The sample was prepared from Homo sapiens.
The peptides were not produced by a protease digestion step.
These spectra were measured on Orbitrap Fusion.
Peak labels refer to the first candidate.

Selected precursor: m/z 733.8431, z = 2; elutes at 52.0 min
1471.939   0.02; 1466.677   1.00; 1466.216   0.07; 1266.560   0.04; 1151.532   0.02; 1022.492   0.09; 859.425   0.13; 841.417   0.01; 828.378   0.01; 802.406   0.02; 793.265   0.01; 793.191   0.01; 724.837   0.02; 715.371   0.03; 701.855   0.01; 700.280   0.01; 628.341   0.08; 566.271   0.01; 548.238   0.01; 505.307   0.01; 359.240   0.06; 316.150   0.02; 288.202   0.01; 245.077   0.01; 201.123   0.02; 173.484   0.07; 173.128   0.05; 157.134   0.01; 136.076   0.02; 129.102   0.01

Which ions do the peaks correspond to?
y3 (359.24), y6 (628.34), y7 (715.37), y8 (802.41), y9 (859.43), y10 (1022.49), y11 (1151.53), y12 (1266.56), b2 (201.12), b3 (316.15), y9-H2O (841.42), a2 (173.13), prec-H2O(2+) (724.84), prec (1466.68), Y immonium (136.08)

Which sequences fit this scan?
* SLDEYGSSPGDLRA (very high)

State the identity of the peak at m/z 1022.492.
The ion y10 gives the peak at m/z 1022.492; it corresponds to the last 10 residues (YGSSPGDLRA), charge 1+.

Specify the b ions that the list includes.
b2 and b3.

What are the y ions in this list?
y3, y6, y7, y8, y9, y10, y11 and y12.

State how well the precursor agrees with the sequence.
Expected m/z 733.8415; deviation +2.1 ppm.